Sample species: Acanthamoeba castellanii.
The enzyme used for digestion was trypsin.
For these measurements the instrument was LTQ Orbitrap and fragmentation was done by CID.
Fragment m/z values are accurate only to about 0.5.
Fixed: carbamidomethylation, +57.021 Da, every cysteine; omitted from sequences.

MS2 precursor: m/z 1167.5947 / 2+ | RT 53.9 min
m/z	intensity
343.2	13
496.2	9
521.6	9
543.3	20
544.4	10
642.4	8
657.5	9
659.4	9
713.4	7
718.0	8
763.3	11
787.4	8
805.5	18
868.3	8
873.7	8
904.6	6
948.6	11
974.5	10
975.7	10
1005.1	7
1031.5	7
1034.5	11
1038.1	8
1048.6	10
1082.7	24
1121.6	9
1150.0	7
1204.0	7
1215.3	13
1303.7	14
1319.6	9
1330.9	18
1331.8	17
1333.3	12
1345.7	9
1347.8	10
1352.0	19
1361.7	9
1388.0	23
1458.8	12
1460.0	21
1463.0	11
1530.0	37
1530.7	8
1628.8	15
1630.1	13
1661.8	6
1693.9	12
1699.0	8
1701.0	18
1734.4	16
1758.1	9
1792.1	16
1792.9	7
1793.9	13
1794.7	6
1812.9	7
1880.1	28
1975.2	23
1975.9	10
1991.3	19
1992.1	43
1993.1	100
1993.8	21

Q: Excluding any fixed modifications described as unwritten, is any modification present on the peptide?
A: Negative.

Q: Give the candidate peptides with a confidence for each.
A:
1. VDGSYIAVAAGQEVTCAVSLPAR, 99%

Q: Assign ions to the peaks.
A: 343.2 y3, 543.3 y5, 642.4 y6, 713.4 y7, 787.4 b8-18, 805.5 b8, 873.7 y8, 974.5 y9, 1330.9 y12, 1331.8 y12 isotope, 1388.0 y13, 1458.8 y14, 1530.0 y15, 1628.8 y16, 1792.1 b18, 1792.9 b18 isotope, 1812.9 y18, 1975.9 y19, 1992.1 b20

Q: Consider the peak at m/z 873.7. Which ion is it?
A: Peak at m/z 873.7, assigned y8: the last 8 residues (CAVSLPAR), charge 1+.

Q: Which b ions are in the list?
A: b8, b18 and b20.

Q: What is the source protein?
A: Regulator of chromosome condensation (RCC1) repeat domain containing protein (ACA1_069580, L8HF27), residues 226 to 248.

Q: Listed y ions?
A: y3, y5, y6, y7, y8, y9, y12, y13, y14, y15, y16, y18 and y19.